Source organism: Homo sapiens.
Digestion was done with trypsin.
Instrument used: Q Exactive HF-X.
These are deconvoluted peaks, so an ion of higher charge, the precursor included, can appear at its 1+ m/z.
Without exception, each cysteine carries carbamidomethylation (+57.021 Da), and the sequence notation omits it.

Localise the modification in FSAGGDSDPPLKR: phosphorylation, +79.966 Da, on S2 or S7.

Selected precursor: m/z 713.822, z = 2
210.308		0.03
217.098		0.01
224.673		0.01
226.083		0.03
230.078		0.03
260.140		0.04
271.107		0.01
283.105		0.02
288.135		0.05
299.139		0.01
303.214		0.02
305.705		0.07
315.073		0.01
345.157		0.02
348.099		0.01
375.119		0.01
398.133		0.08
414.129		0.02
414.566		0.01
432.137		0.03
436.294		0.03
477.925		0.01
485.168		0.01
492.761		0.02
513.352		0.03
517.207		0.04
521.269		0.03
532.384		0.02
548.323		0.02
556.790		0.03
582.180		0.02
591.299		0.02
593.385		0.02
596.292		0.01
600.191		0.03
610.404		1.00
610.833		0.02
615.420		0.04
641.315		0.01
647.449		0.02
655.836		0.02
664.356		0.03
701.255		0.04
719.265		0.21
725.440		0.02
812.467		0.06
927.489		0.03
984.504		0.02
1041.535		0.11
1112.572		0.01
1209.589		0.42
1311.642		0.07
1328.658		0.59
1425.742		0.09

The observation of y7 at 812.467, y8 at 927.489 and y10 at 1041.535 is consistent with S2 and inconsistent with S7. FS[Phospho]AGGDSDPPLKR, modified at S2.

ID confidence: confident
What each peak is: 217.098 is b2-H3PO4, 230.078 is int(GGD), 288.135 is b3-H3PO4, 303.214 is y2, 315.073 is b2, 345.157 is b4-H3PO4, 436.294 is int(PPLK), 492.761 is y9 2+, 513.352 is y4, 517.207 is b6-H3PO4, 521.269 is y10 2+, 556.790 is y11 2+, 591.299 is y12-H3PO4 2+, 593.385 is y5-NH3, 610.404 is y5, 719.265 is b8-H3PO4, 725.440 is y6, 812.467 is y7, 927.489 is y8, 984.504 is y9, 1041.535 is y10, 1112.572 is y11